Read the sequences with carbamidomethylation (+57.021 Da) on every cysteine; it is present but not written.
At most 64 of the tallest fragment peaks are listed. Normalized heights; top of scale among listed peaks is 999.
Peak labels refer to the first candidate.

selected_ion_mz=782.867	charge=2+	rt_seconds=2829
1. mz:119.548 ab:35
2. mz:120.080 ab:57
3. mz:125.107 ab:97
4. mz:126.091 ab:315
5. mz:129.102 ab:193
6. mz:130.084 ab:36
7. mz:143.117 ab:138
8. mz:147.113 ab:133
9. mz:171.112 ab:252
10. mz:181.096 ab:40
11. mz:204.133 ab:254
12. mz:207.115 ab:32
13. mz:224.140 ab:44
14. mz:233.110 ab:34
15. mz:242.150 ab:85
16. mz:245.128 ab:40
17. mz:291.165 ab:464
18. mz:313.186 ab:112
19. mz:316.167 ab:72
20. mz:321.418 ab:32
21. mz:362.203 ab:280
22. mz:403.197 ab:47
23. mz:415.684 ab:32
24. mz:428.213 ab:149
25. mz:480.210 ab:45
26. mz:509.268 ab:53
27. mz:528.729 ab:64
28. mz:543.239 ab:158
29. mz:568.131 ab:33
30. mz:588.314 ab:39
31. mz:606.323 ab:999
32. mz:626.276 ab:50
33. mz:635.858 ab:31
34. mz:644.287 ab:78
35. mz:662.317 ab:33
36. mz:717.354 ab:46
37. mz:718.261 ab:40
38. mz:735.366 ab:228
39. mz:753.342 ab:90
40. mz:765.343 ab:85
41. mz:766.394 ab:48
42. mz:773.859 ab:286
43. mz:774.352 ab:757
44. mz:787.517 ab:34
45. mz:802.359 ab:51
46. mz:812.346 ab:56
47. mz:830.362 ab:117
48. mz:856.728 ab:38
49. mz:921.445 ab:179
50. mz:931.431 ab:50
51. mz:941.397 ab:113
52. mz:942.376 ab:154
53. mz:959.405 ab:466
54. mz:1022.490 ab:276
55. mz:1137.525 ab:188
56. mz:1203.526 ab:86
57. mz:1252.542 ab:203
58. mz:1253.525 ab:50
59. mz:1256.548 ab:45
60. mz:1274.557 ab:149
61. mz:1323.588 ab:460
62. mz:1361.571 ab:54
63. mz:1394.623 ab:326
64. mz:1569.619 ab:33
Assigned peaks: immonium F at 120.080, y1-H2O at 129.102, y1-NH3 at 130.084, a1 at 143.117, y1 at 147.113, b1 at 171.112, y2 at 204.133, b2-H2O at 224.140, b2 at 242.150, int(PF) at 245.128, y3 at 291.165, b3 at 313.186, int(PFA) at 316.167, y4 at 362.203, int(PFAS) at 403.197, b7++ at 415.684, b4 at 428.213, b8++ at 480.210, y5 at 509.268, b9++ at 528.729, b5 at 543.239, y6-H2O at 588.314, y6 at 606.323, b6-H2O at 626.276, b6 at 644.287, y7-H2O at 717.354, y7 at 735.366, prec-H2O++ at 773.859, prec-NH3++ at 774.352, b7-H2O at 812.346, b7 at 830.362, y8 at 921.445, b8-H2O at 941.397, b8-NH3 at 942.376, b8 at 959.405, y9 at 1022.490, y10 at 1137.525, b10 at 1203.526, y11 at 1252.542, b11-H2O at 1256.548, b11 at 1274.557, y12 at 1323.588, y13 at 1394.623
Peptide call: [Acetyl]-KAADDTWEPFASGK, probability 99%
PTMs: acetylation on the N-terminus | Calculated monoisotopic mass: 1563.7205 Da | Bond coverage: 13 of 13 | Protein match: Transthyretin (TTR, P02766) | Protein positions: 55-68 | Organism: Homo sapiens | Neutral mass: 1563.719 Da | Order taken from the database: none

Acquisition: The sample under study is from Homo sapiens. The digestion used trypsin. Frag. method: HCD.